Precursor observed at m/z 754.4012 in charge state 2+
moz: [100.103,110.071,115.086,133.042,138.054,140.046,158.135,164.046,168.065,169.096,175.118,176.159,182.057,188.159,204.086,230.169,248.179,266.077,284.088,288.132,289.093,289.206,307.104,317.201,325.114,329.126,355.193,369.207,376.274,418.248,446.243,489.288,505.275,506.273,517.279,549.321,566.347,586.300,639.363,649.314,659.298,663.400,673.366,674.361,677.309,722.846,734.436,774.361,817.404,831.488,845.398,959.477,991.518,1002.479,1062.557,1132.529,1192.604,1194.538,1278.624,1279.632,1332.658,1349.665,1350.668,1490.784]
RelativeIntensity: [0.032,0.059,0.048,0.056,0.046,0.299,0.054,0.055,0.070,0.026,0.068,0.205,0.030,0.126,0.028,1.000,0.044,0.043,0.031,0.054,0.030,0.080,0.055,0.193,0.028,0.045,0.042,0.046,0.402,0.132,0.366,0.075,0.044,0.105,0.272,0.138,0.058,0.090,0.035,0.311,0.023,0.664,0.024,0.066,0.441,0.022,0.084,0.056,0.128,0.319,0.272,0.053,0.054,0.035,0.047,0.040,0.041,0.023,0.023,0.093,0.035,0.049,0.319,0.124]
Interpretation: [TMT6plex]-SEAC[Carbamidomethyl]PAPW[Trp->Kynurenin]K[TMT6plex] (prob. 90%)
Protein match: WAP domain-containing protein (NEMVEDRAFT_v1g113727, A7SCV5); Protein positions: 221-229; Neutral mass: 1506.788 Da; Order not shown by the fragments: none
Annotated peaks:
376.27,y1
566.35,y2
663.40,y3
734.44,y4
831.49,y5
991.52,y6
1062.56,y7
317.20,b1
446.24,b2
517.28,b3
677.31,b4
774.36,b5
845.40,b6
1132.53,b8
549.32,y2-NH3
659.30,b4-H2O
289.21,a1
418.25,a2
489.29,a3
649.31,a4
817.40,a6
169.10,PA internal
288.13,PW[Trp->Kynurenin] internal
329.13,AC[Carbamidomethyl]P internal
133.04,immonium C(cam)
230.17,cleaved tag

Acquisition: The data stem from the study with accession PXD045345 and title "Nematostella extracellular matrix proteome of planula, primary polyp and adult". The material is from Nematostella vectensis. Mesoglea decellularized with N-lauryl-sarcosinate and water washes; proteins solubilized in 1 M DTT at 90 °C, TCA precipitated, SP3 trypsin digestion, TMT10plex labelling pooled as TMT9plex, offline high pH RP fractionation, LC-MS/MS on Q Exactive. Sample conditions: material: decellularized mesoglea (extracellular matrix). Proteins were digested with trypsin. The instrument in this experiment was Q Exactive.